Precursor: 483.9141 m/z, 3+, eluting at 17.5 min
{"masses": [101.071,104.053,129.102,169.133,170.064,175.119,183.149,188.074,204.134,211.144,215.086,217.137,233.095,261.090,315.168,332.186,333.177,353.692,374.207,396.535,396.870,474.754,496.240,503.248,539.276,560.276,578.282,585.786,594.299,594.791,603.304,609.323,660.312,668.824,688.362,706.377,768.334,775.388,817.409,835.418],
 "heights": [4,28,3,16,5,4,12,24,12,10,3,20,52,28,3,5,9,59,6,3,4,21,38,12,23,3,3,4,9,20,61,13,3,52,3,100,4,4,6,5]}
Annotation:
y1 +R: 175.119
y5^2: 332.186
y8^2 +GVE: 474.754
y9^2 +E: 539.276
y10^2 +Q: 603.304
y11^2 +M: 668.824
y6-NH3: 775.388
y10-H2O^2: 594.299
y10-NH3^2: 594.791
y11-NH3^2: 660.312
a2: 217.137
Q immonium: 101.071
M immonium: 104.053
Proposed sequence: IMQEGVENRFAR
Confidence in the match: confident
Modified residues: none | Mass error: +0.7 ppm | Intensity explained: 37% | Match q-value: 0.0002 | Neutral mass: 1448.720 Da
Likely interfering peptide: MEPIYEGK [z=2] - y2 204.134, b2 261.090, y3 333.177, y4 496.240, y5 609.323, y6 706.377, y7 835.418

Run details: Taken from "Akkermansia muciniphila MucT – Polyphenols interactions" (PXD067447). Source species: Akkermansia muciniphila ATCC BAA-835. The sample: strain: MucT (ATCC BAA-835); material: cells; medium: basal medium; treatment: vehicle control; time: 21 h. Cleaved with trypsin. Mass spectrometer: Orbitrap Exploris 480. Fragmentation method: HCD.